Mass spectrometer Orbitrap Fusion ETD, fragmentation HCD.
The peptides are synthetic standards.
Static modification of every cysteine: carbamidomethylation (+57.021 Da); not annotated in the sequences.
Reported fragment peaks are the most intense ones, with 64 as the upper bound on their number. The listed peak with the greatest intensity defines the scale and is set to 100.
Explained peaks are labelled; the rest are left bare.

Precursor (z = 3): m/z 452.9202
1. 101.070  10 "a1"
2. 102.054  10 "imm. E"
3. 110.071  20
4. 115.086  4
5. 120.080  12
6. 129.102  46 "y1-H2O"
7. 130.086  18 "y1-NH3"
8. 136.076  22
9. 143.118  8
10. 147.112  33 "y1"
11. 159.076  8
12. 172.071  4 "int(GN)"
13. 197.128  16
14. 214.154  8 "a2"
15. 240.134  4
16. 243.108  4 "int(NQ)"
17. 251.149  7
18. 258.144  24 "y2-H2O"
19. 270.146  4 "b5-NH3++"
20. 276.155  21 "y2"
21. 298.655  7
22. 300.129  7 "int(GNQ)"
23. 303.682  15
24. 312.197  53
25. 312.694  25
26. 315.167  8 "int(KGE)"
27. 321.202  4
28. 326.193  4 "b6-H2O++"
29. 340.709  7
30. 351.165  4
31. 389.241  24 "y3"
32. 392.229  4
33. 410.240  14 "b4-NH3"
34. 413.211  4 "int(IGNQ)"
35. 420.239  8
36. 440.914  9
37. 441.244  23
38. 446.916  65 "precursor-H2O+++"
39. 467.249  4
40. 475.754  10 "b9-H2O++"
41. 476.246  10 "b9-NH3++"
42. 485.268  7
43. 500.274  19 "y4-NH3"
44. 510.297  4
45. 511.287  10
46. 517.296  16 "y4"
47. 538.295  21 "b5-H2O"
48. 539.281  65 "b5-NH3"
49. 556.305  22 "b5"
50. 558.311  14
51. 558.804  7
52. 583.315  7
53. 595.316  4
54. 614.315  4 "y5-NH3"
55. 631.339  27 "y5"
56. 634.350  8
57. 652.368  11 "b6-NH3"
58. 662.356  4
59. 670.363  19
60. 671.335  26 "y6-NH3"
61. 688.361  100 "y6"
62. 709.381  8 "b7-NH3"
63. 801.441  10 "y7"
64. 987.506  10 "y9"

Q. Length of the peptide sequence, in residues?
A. It contains 12 residues.

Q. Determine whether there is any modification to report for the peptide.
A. No modifications to list.

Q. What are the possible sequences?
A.
- QIKGEIGNQLEK (confidence 99%)

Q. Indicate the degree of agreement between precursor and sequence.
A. The theoretical m/z is 452.9209, which gives an error of -1.6 ppm.

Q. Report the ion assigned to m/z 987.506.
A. That peak, m/z 987.506, is y9: the last 9 residues (GEIGNQLEK), charge 1+.

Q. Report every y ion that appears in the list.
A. y1, y2, y3, y4, y5, y6, y7 and y9.